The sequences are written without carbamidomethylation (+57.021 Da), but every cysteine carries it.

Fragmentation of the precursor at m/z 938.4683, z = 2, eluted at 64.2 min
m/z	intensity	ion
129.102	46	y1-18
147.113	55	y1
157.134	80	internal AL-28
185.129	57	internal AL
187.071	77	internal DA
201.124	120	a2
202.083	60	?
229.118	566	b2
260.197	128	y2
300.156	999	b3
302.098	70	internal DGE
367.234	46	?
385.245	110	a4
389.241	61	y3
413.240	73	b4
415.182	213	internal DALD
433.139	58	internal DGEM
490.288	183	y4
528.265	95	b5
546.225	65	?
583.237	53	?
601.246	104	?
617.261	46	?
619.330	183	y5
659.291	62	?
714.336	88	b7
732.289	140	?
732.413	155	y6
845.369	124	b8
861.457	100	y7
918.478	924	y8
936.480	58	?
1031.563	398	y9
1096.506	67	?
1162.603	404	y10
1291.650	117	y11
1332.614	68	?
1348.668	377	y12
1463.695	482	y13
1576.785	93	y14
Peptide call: IDALDGEMIGEIETELK (99%)
Mods: none
Formula: C80H134N18O31S
Calculated monoisotopic mass: 1874.9183 Da
Precursor mass error: +2.0 ppm
Intensity explained: 89%
Taxon: Synechocystis sp.
Precursor neutral mass: 1874.922 Da

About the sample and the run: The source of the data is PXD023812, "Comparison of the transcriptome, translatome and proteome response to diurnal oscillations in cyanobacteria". Organism(s): Synechocystis sp. PCC 6803 substr. GT-I. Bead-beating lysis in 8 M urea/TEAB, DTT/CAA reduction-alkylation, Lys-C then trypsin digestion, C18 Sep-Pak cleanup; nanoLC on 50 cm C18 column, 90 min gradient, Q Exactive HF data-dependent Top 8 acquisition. Recorded for this sample: strain: PCC 6803 substrain GT-I; material: cells; medium: BG-11; setting: turbidostat photobioreactor, artificial day-night light regime, 7% CO2. The digest was prepared with trypsin. Fragmentation was carried out by HCD, with Q Exactive HF as the instrument.